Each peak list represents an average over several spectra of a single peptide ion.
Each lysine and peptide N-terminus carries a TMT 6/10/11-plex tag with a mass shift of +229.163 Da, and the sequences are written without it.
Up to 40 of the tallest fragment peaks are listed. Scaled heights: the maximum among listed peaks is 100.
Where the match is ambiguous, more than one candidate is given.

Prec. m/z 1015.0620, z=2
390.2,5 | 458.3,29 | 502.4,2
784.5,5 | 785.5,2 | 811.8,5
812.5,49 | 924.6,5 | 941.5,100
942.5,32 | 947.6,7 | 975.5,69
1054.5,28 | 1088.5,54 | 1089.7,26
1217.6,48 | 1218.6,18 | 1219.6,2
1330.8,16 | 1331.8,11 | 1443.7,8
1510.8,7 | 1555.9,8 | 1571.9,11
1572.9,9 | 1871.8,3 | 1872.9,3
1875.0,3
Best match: LDQLIYIPLPDEQSR
Assignment confidence: secure, 99%
Chemical formula: C89[13C]4H150N21[15N]O28
Monoisotopic mass: 2028.1094 Da
Residues whose order the peaks leave open: L1-D2, P8-D11, Q13-R15
Annotation:
390.2 → y3+
458.3 → b2+
784.5 → a5+
812.5 → b5+
924.6 → y8-NH3+
941.5 → y8+
942.5 → y8+ isotope
947.6 → a6+
975.5 → b6+
1054.5 → y9+
1088.5 → b7+
1089.7 → b7+ isotope
1217.6 → y10+
1218.6 → y10+ isotope
1330.8 → y11+
1331.8 → y11+ isotope
1443.7 → y12+
1510.8 → b11+
1571.9 → y13+
1572.9 → y13+ isotope

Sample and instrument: Taxon: Zea mays. Fragmentation: CID. Fragment tolerance: 0.5 m/z.